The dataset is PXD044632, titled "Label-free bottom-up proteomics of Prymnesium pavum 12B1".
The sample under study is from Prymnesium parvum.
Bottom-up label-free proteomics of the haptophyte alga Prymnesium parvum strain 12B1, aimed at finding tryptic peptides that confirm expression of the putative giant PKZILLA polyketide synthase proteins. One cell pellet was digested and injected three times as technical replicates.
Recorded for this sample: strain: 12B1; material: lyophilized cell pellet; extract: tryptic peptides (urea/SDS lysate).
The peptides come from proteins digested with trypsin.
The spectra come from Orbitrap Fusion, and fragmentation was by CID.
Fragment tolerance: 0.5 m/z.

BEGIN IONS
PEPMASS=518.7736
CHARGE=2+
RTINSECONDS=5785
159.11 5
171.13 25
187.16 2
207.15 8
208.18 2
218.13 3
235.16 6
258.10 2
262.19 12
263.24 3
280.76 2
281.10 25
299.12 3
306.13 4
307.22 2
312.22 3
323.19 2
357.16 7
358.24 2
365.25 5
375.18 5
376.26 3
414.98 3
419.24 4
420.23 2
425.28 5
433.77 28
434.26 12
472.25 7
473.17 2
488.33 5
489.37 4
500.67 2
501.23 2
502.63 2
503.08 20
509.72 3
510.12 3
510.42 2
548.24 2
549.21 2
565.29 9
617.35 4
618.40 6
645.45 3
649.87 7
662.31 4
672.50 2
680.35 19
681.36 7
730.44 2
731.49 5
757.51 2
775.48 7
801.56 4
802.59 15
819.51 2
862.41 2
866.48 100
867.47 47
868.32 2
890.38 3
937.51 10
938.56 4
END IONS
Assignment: VAWDSLFAK, 99%
Precursor error: -6.1 ppm; Intensity explained: 57%; Bond coverage: 7 of 8; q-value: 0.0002; Protein match: transketolase (AB1Y20_017013, A0AB34IB24); Location: 363-371
Annotation: 159.11 immonium W, 171.13 b2, 218.13 y2, 357.16 b3, 358.24 b3+i, 365.25 y3, 433.77 y7^2, 472.25 b4, 473.17 b4+i, 565.29 y5, 662.31 y6-H2O, 680.35 y6, 681.36 y6+i, 819.51 b7, 866.48 y7, 867.47 y7+i, 890.38 b8, 937.51 y8, 938.56 y8+i